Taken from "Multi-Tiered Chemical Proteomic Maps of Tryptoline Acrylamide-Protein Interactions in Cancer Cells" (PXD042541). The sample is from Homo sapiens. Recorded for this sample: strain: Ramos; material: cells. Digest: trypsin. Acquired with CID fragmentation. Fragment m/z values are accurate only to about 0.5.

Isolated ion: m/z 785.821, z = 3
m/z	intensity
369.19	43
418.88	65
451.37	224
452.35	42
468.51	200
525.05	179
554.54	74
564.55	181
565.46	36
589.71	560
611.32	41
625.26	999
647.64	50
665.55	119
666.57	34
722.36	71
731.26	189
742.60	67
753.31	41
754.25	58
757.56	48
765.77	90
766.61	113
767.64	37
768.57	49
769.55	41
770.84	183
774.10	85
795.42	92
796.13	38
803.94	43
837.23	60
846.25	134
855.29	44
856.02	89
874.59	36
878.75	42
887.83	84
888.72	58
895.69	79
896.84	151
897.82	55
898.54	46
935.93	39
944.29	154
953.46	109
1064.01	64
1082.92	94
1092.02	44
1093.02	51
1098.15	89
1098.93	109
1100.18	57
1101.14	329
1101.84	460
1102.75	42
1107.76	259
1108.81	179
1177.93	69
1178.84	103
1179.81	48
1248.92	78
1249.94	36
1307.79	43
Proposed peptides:
- (tmtpro)-K(tmtpro)VVLEAPDETTLK(tmtpro) - 99%
Calculated monoisotopic mass: 2354.4242 Da
Bond coverage: 10 of 12
From protein: Putative peptidyl-tRNA hydrolase PTRHD1 (PTRHD1, Q6GMV3)
Position in protein: 80-92
Assignments: b6++ 625.26; b5++ or y8++ 589.71; y7 1107.76; y1 451.37; b3++ 468.51; b8++ 731.26; y2 564.55; y7 M+1 1108.81; b4++ 525.05; b12-H2O++ 944.29; b11++ 896.84; b10++ 846.25; y3 665.55; y4 766.61; b12++ 953.46; y8 1178.84; b9++ 795.42; b11-H2O++ 887.83; y5 895.69; b6 1248.92; y7++ 554.54; b5 1177.93; b2++ 418.88; y3-H2O 647.64; y8 M+1 1179.81; y9 1307.79; y1 M+1 452.35; y4 M+1 767.64; y2 M+1 565.46; b6 M+1 1249.94; y3 M+1 666.57